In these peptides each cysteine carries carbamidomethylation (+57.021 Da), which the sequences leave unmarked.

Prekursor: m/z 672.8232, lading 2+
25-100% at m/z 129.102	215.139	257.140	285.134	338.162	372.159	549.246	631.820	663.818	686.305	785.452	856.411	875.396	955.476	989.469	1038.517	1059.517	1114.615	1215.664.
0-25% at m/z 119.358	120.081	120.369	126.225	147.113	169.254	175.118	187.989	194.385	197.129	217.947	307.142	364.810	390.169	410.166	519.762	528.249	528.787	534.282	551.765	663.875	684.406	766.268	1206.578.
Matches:
1. EIM(+15.99)VGIHNQCK (confidence 99%)
Modifications: oxidation on M3 | Formula: C55H93N17O18S2 | Precursor error: -0.6 ppm | Intensity explained: 45% | Backbone bonds with an ion: 7 of 10 | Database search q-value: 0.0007 | From protein: Glutamate dehydrogenase (Fjoh_0708, A5FM33) | Location: 403-413 | Protein's organism: Flavobacterium johnsoniae | Stretches of unproven order: E1-I2, G5-I6, N8-Q9
Peak annotations: y1 147.113, y2 307.142, y4 549.246, y5 686.305, y7 856.411, y8 955.476, y9++ 551.765, b3 390.169, b9 1038.517, b9++ 519.762, y1-H2O 129.102, b3-H2O 372.159, b5-H2O 528.249, a2 215.139, precursor-H2O++ 663.818
Another precursor seems to contribute: KTESLTVSTHLK [z=2] - y6 684.406, y7 785.452, y10 1114.615, y11 1215.664

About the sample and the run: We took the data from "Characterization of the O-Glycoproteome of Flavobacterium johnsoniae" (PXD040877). The specimen is from Flavobacterium johnsoniae UW101. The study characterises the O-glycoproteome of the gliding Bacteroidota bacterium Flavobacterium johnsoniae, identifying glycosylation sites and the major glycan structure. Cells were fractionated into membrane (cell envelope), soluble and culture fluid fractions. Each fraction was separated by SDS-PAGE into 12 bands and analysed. Sample details: strain: UW101; extract: SDS-PAGE gel bands, trypsin digest. The peptides result from digestion with trypsin. Data were collected on Orbitrap Fusion Lumos.